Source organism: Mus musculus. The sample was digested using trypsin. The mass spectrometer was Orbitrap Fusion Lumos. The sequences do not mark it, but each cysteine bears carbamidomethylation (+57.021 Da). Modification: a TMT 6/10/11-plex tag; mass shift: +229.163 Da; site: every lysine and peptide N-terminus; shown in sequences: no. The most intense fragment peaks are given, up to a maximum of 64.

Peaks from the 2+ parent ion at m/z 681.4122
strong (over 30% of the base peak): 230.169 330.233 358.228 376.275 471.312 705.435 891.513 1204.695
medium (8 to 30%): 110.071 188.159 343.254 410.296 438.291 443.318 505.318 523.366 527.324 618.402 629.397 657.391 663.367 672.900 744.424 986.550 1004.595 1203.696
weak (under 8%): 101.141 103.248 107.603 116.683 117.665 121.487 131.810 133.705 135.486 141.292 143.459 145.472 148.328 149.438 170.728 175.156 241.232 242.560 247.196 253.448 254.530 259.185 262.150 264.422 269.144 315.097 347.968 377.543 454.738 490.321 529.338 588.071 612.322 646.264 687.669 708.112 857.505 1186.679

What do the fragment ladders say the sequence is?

The precursor has m/z 681.4122 and charge 2+, which gives a neutral mass of 1360.810 Da.

y ions, from the C-terminus, starting at water plus a proton (19.018):
y1 376.275: +357.257 = K(+229.16)
y2 505.318: +129.043 = E
y3 618.402: +113.084 = L/I
y4 705.435: +87.033 = S
y5 891.513: +186.078 = W
y6 1004.595: +113.082 = L/I
Intact peptide (MH+) less the final y ion: 357.22 = Q with the terminal +229.16

b-ion ladder, read starting at the N-terminus, from a single proton (1.007):
b1 358.228: +357.221 = Q with the terminal +229.16
b2 471.312: +113.084 = L/I
b3 657.391: +186.079 = W
b4 744.424: +87.033 = S
b5 857.505: +113.081 = L/I
b6 986.550: +129.045 = E
Remaining mass between the last b ion and MH+ - H2O: 357.26 = K(+229.16)

The spectrum is assigned to QIWSLEK, calculated mass 1360.812 Da. The steps do not tell L from I, so the letters chosen there are not shown by the ladders.

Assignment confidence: 99%
Annotation:
  230.17 whole tag
  330.23 a1+
  358.23 b1+
  376.28 y1+
  443.32 a2+
  471.31 b2+
  505.32 y2+
  618.40 y3+
  629.40 a3+
  657.39 b3+
  672.90 parent-NH3++
  705.44 y4+
  744.42 b4+
  857.51 b5+
  891.51 y5+
  986.55 b6+
  1004.60 y6+